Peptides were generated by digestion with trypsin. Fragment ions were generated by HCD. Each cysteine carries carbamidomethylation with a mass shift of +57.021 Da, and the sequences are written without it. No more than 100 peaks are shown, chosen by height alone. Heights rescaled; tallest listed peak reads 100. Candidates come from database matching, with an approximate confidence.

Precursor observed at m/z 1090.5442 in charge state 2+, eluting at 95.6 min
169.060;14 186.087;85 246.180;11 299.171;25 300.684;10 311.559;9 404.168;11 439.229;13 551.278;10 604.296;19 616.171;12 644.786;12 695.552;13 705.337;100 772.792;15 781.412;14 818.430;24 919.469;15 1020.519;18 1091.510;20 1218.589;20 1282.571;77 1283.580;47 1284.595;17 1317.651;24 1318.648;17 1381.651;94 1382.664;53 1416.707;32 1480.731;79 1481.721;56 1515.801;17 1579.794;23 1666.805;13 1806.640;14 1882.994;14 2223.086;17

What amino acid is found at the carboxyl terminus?
Residue: lysine (K).

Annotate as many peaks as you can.
246.180 is y2; 604.296 is y5; 705.337 is y6; 818.430 is y7; 919.469 is y8; 1020.519 is y9; 1282.571 is y11; 1381.651 is y12; 1480.731 is y13; 1579.794 is y14; 1666.805 is y15; 186.087 is b2; 299.171 is b3; 1218.589 is y11-CH4SO; 1317.651 is y12-CH4SO; 169.060 is b2-NH3; 439.229 is b5-H2O; 781.412 is b9-H2O; 1283.580 is y11 isotope; 1284.595 is y11 2nd isotope; 1318.648 is y12-CH4SO isotope; 1382.664 is y12 isotope

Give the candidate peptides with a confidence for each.
#1 GQLTGGSVVVDM(ox)TTITNEDVK (prob. 99%)

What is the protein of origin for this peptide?
YCE I like family protein (Bd2001, Q6MLK7, Bdellovibrio bacteriovorus), residues 60 to 80.

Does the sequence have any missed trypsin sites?
Count: 0.